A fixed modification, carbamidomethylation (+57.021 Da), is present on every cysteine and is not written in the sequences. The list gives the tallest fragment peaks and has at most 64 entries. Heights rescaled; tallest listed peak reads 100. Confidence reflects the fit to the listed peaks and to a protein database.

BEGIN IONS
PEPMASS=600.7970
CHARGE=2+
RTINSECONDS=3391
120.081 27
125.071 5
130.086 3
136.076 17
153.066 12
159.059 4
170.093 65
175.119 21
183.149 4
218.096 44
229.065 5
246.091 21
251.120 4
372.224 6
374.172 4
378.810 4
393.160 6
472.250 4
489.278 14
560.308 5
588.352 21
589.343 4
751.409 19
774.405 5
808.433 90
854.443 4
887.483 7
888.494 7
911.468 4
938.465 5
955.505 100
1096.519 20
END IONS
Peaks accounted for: 120.081 (imm(F)), 136.076 (imm(Y)), 175.119 (y1), 218.096 (a2), 229.065 (b2-NH3), 246.091 (b2), 393.160 (b3), 472.250 (y4-NH3), 489.278 (y4), 588.352 (y5), 751.409 (y6), 808.433 (y7), 955.505 (y8)
Top candidate: NMFGYVNSLR
ID confidence: confident
Modifications: none; Formula: C53H81N15O15S; Calculated mass: 1199.5757 Da; Mass error: +3.1 ppm; Matched intensity: 69%; Bond coverage: 6 of 9; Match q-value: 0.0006; Source protein: Elongation factor G (fusA, Q57CQ5); Protein positions: 653-662; Protein's organism: Brucella abortus; Order not shown by the fragments: N1-M2, N7-L9

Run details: Sample source (organism): Brucella abortus. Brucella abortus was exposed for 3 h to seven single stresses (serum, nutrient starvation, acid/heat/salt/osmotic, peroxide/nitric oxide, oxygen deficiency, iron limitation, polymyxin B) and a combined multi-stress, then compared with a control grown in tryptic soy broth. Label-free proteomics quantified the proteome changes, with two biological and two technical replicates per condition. Digested with trypsin. The data come from Q Exactive.